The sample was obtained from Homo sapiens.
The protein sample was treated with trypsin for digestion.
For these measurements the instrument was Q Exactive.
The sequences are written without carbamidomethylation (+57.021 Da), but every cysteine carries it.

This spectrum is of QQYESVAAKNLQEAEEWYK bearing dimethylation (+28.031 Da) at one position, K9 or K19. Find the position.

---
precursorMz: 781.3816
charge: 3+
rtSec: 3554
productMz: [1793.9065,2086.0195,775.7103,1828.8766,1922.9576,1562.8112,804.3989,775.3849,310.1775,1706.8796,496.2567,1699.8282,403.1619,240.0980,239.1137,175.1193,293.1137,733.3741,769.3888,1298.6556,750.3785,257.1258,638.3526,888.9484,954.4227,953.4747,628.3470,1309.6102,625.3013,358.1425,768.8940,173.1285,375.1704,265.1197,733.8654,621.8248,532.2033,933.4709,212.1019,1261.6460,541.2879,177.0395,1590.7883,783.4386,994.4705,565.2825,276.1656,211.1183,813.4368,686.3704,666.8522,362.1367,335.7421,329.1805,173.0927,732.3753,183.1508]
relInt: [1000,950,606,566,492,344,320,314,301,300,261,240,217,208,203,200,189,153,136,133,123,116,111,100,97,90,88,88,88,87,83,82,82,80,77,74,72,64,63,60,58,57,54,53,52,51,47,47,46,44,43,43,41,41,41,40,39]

Checked against y2 at 310.1775, y3 at 496.2567 and y7 at 954.4227: K9 fits, no fit for K19. With the modification at K9, the peptide reads QQYESVAAK[Dimethyl]NLQEAEEWYK.

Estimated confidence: 90%
Peaks accounted for:
| m/z | ion |
|---|---|
| 239.1137 | b2-H2O |
| 240.0980 | b2-NH3 |
| 257.1258 | b2 |
| 265.1197 | int. YE-CO |
| 293.1137 | int. YE |
| 310.1775 | y2 |
| 329.1805 | int. SVAA |
| 403.1619 | b3-NH3 |
| 496.2567 | y3 |
| 532.2033 | b4-NH3 |
| 565.2825 | b10-H2O(2+) |
| 621.8248 | b11-H2O(2+) |
| 625.3013 | y4 |
| 733.3741 | y11(2+) |
| 750.3785 | b13-H2O(2+) |
| 768.8940 | y12(2+) |
| 769.3888 | y12(2+)+i |
| 775.3849 | precursor-H2O(3+) |
| 775.7103 | precursor-NH3(3+) |
| 888.9484 | y15-NH3(2+) |
| 953.4747 | y16-NH3(2+) |
| 954.4227 | y7 |
| 1309.6102 | y10 |
| 1590.7883 | y13-NH3 |
| 1699.8282 | b15-H2O |
| 1706.8796 | y14 |
| 1793.9065 | y15 |
| 1828.8766 | b16-H2O |
| 1922.9576 | y16 |
| 2086.0195 | y17 |